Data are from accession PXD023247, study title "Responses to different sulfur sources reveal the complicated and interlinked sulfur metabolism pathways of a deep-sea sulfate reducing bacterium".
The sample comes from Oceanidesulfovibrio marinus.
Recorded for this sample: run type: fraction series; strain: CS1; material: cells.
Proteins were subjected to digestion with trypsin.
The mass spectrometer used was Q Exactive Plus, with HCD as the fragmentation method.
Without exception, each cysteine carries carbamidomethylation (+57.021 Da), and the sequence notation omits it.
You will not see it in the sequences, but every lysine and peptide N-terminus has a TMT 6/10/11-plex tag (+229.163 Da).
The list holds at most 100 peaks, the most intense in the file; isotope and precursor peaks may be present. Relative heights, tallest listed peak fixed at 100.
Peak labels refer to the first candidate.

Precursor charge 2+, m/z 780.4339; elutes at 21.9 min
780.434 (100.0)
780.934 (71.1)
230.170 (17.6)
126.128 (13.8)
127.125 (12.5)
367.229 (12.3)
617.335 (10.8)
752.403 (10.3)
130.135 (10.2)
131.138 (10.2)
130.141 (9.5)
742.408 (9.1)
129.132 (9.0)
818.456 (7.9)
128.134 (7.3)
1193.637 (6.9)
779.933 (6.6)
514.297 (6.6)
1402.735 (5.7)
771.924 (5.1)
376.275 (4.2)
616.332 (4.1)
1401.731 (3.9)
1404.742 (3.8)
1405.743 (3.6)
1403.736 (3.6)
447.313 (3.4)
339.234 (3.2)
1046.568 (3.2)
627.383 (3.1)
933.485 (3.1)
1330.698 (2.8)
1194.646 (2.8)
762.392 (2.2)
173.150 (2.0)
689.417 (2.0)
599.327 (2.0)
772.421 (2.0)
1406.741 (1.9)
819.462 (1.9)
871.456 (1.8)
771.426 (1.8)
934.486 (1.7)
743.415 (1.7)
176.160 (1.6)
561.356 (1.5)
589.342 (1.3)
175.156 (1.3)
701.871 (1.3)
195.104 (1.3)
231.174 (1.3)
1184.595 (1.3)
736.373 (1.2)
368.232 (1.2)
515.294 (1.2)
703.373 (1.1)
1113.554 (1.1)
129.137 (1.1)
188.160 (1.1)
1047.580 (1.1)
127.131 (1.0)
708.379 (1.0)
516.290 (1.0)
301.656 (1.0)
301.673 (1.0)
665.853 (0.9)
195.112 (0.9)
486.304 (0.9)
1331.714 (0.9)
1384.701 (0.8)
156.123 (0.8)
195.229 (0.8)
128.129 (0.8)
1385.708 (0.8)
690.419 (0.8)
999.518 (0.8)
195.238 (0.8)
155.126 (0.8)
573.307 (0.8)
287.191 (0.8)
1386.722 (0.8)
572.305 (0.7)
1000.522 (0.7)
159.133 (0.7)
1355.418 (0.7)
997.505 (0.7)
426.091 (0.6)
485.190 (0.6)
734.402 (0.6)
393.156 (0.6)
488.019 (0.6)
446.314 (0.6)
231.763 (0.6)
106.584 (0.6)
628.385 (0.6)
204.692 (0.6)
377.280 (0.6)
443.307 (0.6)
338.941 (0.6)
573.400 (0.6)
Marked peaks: 126.128 is tag reporter | 127.125 is tag reporter | 127.131 is tag reporter | 128.129 is tag reporter | 128.134 is tag reporter | 129.132 is tag reporter | 129.137 is tag reporter | 130.135 is tag reporter | 130.141 is tag reporter | 131.138 is tag reporter | 230.170 is intact tag | 231.174 is intact tag isotope | 339.234 is a1 | 367.229 is b1 | 368.232 is b1 isotope | 376.275 is y1 | 377.280 is y1 isotope | 447.313 is y2 | 486.304 is a2 | 514.297 is b2 | 561.356 is y3 | 627.383 is b3 | 628.385 is b3 isotope | 689.417 is y4 | 690.419 is y4 isotope | 742.408 is b4 | 743.415 is b4 isotope | 771.426 is precursor-H2O++ | 771.924 is precursor-NH3++ | 772.421 is precursor-NH3++ isotope | 780.434 is precursor++ | 780.934 is precursor++ isotope | 818.456 is y5 | 819.462 is y5 isotope | 871.456 is b5 | 933.485 is y6 | 934.486 is y6 isotope | 999.518 is b6 | 1000.522 is b6 isotope | 1046.568 is y7 | 1047.580 is y7 isotope | 1113.554 is b7 | 1184.595 is b8 | 1193.637 is y8 | 1194.646 is y8 isotope
First choice: HFLDEQNAK
Probability: 0.99
Formula: C64[13C]8H112N16[15N]2O20
Bond coverage: 8 of 8
Source protein: Class I SAM-dependent methyltransferase (E8L03_13100, A0ABX6NHS8)
Position in protein: 234-242
Protein's organism: Oceanidesulfovibrio marinus
Measured neutral mass: 1558.853 Da